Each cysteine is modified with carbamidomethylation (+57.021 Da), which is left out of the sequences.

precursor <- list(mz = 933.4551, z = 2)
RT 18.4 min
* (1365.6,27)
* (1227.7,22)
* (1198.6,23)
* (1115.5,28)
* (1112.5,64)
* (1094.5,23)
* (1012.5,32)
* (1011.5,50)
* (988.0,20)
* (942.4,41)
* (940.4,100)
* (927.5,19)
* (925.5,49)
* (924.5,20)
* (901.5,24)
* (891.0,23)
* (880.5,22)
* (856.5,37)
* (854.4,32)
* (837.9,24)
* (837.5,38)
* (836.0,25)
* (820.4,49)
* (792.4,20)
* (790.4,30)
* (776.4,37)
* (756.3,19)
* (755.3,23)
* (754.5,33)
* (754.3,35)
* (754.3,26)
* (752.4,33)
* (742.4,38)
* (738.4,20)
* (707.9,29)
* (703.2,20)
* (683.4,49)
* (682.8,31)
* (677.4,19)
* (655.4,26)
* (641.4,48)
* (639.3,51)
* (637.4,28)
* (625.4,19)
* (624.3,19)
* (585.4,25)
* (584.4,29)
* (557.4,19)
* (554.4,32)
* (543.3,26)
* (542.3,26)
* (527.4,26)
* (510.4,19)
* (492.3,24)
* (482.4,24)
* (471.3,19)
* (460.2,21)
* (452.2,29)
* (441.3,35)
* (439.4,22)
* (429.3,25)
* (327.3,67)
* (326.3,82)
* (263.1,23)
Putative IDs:
* ILVLDEATASVDM(+15.99)ETDK (very strong, 99%)
Modified residues: oxidation on M13 | Formula: C78H132N18O32S | Calculated monoisotopic mass: 1864.8976 Da | Error: -1.0 ppm | Species: Saccharomyces cerevisiae | Precursor neutral mass: 1864.896 Da | Order not fixed by the main ion series: S10-V11, E14-K17
Identified fragments:
ion	m/z
y4	492.3
y5	639.3
y6	754.3
y8	940.4
y9	1011.5
y10	1112.5
y15(2+)	820.4
b3	326.3
b4	439.4
b5	554.4
b6	683.4
b7	754.5
b12	1227.7
y10-18	1094.5
b8-18	837.5
a6	655.4
parent-18(2+)	924.5
y9 iso1	1012.5

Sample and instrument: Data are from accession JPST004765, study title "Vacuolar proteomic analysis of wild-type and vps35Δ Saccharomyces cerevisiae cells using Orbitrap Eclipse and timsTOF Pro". Sample: Saccharomyces cerevisiae. Recorded for this sample: strain: BY4741; material: isolated vacuoles; genotype: vps35 deletion; time: stationary phase. The enzyme used for digestion was trypsin. Fragment masses are of low resolution, good to about 0.5 m/z.